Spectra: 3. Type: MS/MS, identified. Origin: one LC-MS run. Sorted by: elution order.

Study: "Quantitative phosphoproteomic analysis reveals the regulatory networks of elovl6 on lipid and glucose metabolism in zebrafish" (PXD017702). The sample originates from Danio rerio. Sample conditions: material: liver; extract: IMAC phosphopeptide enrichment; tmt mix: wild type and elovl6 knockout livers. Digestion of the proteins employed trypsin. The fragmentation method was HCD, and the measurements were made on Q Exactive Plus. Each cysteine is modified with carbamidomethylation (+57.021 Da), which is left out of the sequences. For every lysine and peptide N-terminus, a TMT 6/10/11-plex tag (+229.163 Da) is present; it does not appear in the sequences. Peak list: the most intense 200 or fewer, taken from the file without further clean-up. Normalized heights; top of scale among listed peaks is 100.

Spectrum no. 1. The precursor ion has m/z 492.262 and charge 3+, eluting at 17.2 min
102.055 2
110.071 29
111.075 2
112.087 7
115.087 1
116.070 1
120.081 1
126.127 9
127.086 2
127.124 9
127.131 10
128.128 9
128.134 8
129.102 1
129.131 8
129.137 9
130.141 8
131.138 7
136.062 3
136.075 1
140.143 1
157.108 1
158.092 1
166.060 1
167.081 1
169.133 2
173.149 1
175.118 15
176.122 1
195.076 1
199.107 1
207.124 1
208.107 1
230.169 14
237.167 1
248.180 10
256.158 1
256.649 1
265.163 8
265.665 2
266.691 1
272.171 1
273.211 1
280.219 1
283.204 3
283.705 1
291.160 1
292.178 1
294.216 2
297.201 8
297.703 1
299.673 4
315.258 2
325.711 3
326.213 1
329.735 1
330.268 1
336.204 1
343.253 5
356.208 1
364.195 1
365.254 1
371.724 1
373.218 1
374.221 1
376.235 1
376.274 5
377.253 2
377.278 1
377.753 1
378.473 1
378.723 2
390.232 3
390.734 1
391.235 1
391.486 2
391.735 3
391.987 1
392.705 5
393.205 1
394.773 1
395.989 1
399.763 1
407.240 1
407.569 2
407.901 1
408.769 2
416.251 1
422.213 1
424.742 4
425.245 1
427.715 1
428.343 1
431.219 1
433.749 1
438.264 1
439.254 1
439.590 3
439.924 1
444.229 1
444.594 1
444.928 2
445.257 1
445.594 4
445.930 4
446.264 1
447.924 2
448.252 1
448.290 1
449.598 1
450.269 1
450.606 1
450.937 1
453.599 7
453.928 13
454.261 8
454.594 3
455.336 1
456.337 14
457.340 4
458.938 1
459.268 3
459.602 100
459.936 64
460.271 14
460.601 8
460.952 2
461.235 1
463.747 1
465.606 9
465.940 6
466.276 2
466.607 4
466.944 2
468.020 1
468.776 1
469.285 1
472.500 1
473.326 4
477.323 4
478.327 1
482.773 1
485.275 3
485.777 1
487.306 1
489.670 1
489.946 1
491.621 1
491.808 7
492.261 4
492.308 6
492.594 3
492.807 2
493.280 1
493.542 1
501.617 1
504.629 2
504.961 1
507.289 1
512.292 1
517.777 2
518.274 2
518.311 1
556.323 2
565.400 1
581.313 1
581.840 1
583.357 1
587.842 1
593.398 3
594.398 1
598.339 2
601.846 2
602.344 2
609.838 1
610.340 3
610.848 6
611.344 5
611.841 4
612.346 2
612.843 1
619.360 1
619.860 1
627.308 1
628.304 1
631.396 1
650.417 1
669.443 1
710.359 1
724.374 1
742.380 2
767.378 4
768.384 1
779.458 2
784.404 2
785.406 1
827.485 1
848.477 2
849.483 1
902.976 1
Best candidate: LLHGES[Phospho]PTRR
Certainty: almost certain
Close rivals: none in contention
Modifications: phosphorylation on S6 | Matched intensity: 63% | Bond coverage: 7 of 9 | Species: Danio rerio | Order not fixed by the main ion series: P7-R9
Peak identities: 102.055 imm. E; 110.071 imm. H; 111.075 imm. H iso1; 112.087 imm. R-NH3; 126.127 reporter; 127.124 reporter; 127.131 reporter; 128.128 reporter; 128.134 reporter; 129.131 reporter; 129.137 reporter; 130.141 reporter; 131.138 reporter; 157.108 y1-H2O; 158.092 y1-NH3; 175.118 y1; 176.122 y1 iso1; 199.107 int. PT; 230.169 whole tag; 256.158 y4-H2O 2+; 256.649 y4-NH3 2+; 265.163 y4 2+; 265.665 y4 2+ iso1; 297.201 b3 2+; 297.703 b3 2+ iso1; 299.673 y5-H3PO4 2+; 315.258 a1; 325.711 b4 2+; 326.213 b4 2+ iso1; 343.253 b1; 364.195 y6-H3PO4 2+; 390.232 b5 2+; 390.734 b5 2+ iso1; 392.705 y7-H3PO4 2+; 393.205 y7-H3PO4 2+ iso1; 424.742 b6-H3PO4 2+; 425.245 b6-H3PO4 2+ iso1; 428.343 a2; 456.337 b2; 457.340 b2 iso1; 459.602 precursor-H3PO4 3+; 459.936 precursor-H3PO4 3+ iso1; 460.271 precursor-H3PO4 3+ iso2; 460.601 precursor-H3PO4 3+ iso3; 461.235 y8-H3PO4 2+; 492.261 precursor 3+; 492.594 precursor 3+ iso1; 512.292 y4-NH3; 517.777 y9-H3PO4 2+; 518.274 y9-H3PO4 2+ iso1; 565.400 a3; 593.398 b3; 594.398 b3 iso1; 598.339 y5-H3PO4; 601.846 b9-H3PO4 2+; 602.344 b9-H3PO4 2+ iso1; 650.417 b4; 779.458 b5; 784.404 y7-H3PO4; 785.406 y7-H3PO4 iso1; 848.477 b6-H3PO4; 849.483 b6-H3PO4 iso1

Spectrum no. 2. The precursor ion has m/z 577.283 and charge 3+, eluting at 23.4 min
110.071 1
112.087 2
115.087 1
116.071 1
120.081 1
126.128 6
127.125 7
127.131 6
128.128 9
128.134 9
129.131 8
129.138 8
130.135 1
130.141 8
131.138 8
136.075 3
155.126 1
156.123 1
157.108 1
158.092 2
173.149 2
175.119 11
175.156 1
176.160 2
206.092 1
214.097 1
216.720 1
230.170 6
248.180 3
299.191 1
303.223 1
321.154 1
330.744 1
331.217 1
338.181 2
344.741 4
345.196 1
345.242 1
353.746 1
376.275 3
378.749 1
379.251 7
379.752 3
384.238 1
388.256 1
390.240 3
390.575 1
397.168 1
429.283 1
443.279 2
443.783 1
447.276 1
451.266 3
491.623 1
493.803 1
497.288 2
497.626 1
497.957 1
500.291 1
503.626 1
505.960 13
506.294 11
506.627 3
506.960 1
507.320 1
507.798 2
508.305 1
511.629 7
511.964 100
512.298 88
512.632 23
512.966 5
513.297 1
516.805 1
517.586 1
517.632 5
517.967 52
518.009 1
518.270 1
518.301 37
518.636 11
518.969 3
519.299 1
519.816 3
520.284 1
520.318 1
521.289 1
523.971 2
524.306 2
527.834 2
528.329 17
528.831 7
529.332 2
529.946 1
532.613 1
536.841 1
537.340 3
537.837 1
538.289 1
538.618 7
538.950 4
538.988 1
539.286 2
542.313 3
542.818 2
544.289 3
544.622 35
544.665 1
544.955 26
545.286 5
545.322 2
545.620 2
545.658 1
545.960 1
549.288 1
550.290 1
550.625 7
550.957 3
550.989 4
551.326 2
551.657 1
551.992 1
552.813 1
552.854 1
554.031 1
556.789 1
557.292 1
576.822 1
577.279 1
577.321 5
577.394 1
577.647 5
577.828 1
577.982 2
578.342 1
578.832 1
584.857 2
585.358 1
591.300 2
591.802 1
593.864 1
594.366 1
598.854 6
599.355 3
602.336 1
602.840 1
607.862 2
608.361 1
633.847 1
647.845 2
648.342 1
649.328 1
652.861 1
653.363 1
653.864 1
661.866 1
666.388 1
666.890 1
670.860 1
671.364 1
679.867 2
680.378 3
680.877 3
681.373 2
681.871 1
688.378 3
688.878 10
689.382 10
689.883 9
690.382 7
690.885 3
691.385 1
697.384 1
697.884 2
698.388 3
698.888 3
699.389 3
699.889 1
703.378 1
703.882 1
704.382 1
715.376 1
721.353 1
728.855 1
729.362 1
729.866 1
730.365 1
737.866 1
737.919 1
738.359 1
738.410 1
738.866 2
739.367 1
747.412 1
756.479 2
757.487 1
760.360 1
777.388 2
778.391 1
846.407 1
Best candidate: TKS[Phospho]QES[Phospho]LYR
Certainty: highly likely
Close rivals: none in contention
Modifications: phosphorylation on S3 and phosphorylation on S6 | Matched intensity: 25% | Bond coverage: 6 of 8 | Species: Danio rerio | Order not fixed by the main ion series: S3-E5
Peak identities: 112.087 imm. R-NH3; 126.128 reporter; 127.125 reporter; 127.131 reporter; 128.128 reporter; 128.134 reporter; 129.131 reporter; 129.138 reporter; 130.135 reporter; 130.141 reporter; 131.138 reporter; 136.075 imm. Y; 157.108 y1-H2O; 158.092 y1-NH3; 175.119 y1; 230.170 whole tag; 303.223 a1; 321.154 y2-NH3; 331.217 b1; 338.181 y2; 344.741 b2 2+; 345.242 b2 2+ iso1; 379.251 b3-H3PO4 2+; 379.752 b3-H3PO4 2+ iso1; 443.279 b4-H3PO4 2+; 443.783 b4-H3PO4 2+ iso1; 451.266 y3; 507.798 b5-H3PO4 2+; 520.284 y4-H3PO4; 521.289 y4-H3PO4 iso1; 544.622 precursor-H3PO4 3+; 544.955 precursor-H3PO4 3+ iso1; 545.286 precursor-H3PO4 3+ iso2; 545.620 precursor-H3PO4 3+ iso3; 556.789 b5 2+; 557.292 b5 2+ iso1; 577.279 precursor 3+; 591.300 b6-H3PO4 2+; 591.802 b6-H3PO4 2+ iso1; 647.845 b7-H3PO4 2+; 648.342 b7-H3PO4 2+ iso1; 649.328 y5-H3PO4; 777.388 y6-H3PO4; 778.391 y6-H3PO4 iso1

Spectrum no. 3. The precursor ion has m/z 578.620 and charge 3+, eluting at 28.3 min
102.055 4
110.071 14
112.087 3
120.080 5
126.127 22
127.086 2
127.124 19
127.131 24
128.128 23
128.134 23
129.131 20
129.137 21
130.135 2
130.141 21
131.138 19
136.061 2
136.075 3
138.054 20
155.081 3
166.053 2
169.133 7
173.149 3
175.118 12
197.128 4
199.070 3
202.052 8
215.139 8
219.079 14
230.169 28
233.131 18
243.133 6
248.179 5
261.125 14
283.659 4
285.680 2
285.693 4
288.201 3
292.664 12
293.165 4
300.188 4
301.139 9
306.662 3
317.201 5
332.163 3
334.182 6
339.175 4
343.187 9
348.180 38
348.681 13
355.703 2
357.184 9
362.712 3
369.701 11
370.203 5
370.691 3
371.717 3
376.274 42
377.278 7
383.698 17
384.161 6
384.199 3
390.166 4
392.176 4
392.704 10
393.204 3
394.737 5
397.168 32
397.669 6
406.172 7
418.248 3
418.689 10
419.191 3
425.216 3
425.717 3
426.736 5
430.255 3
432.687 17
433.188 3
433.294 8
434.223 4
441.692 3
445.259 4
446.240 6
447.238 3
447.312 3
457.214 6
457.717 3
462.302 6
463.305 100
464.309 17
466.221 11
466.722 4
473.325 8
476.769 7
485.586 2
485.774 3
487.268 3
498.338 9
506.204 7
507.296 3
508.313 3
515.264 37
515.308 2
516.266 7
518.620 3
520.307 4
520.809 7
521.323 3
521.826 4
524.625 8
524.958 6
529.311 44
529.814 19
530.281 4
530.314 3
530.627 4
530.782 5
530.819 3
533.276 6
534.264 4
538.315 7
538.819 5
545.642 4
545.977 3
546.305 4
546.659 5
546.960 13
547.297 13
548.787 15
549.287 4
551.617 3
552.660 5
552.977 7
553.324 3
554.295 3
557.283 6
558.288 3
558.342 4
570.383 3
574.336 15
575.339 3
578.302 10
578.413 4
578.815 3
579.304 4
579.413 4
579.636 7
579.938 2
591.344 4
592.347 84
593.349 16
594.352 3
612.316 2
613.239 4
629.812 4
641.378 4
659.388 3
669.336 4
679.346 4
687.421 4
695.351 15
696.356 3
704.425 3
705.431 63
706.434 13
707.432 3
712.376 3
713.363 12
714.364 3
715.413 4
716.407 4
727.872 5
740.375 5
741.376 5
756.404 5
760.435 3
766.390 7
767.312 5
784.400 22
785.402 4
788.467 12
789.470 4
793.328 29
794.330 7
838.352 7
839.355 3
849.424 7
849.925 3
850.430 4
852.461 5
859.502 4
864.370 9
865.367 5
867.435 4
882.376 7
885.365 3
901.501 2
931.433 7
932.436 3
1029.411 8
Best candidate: SES[Phospho]PTAM[Oxidation]LESK
Certainty: almost certain
Close rivals: none in contention
Modifications: phosphorylation on S3 and oxidation on M7 | Matched intensity: 47% | Bond coverage: 8 of 10 | Species: Danio rerio | Order not fixed by the main ion series: P4-A6
Peak identities: 102.055 imm. E; 126.127 reporter; 127.124 reporter; 127.131 reporter; 128.128 reporter; 128.134 reporter; 129.131 reporter; 129.137 reporter; 130.135 reporter; 130.141 reporter; 131.138 reporter; 230.169 whole tag; 317.201 b1; 332.163 int. AM[Oxidation]L; 376.274 y1; 377.278 y1 iso1; 390.166 int. M[Oxidation]LE; 394.737 y5-CH4SO 2+; 418.248 a2; 426.736 y5 2+; 446.240 b2; 463.305 y2; 464.309 y2 iso1; 515.264 b3-H3PO4; 516.266 b3-H3PO4 iso1; 557.283 precursor-CH4SO 3+; 574.336 y3-H2O; 575.339 y3-H2O iso1; 592.347 y3; 593.349 y3 iso1; 594.352 y3 iso2; 612.316 b4-H3PO4; 613.239 b3; 687.421 y4-H2O; 705.431 y4; 706.434 y4 iso1; 707.432 y4 iso2; 713.363 b5-H3PO4; 714.364 b5-H3PO4 iso1; 784.400 b6-H3PO4; 785.402 b6-H3PO4 iso1; 788.467 y5-CH4SO; 789.470 y5-CH4SO iso1; 793.328 b5-H2O; 794.330 b5-H2O iso1; 852.461 y5; 859.502 y6-CH4SO; 864.370 b6-H2O; 865.367 b6-H2O iso1; 882.376 b6; 931.433 b7-H3PO4; 932.436 b7-H3PO4 iso1; 1029.411 b7